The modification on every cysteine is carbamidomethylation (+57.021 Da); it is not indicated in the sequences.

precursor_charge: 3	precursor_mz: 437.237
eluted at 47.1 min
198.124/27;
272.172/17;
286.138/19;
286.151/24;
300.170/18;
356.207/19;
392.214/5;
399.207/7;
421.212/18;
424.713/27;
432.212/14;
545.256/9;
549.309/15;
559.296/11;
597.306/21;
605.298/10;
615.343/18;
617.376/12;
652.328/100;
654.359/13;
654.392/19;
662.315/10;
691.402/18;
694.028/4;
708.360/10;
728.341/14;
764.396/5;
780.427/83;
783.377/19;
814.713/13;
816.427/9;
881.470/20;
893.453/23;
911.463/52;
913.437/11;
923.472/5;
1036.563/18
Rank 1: VWIMKGEVYGK
How sure: fairly confident, 90%
Elemental formula: C62H96N14O15S | Matched intensity: 46% | Backbone bonds with an ion: 4 of 10 | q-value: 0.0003 | Protein match: Small ribosomal subunit protein uS3 (rpsC, A5FMZ4) | Residues: 199-209 | Protein's organism: Flavobacterium johnsoniae | Order taken from the database: V1-W2, G6-K11
Peak annotations:
y6	652.33
y7	780.43
y8	911.46
b2	286.15
y8-18	893.45
y10-17^2	597.31
int GEV	286.14
int WI	300.17

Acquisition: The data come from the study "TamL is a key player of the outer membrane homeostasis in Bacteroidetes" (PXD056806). Origin (species): Flavobacterium johnsoniae. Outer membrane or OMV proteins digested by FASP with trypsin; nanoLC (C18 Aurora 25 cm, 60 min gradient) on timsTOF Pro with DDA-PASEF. The sample: medium: CYE medium. For digestion, trypsin was used. Acquisition instrument: timsTOF Pro.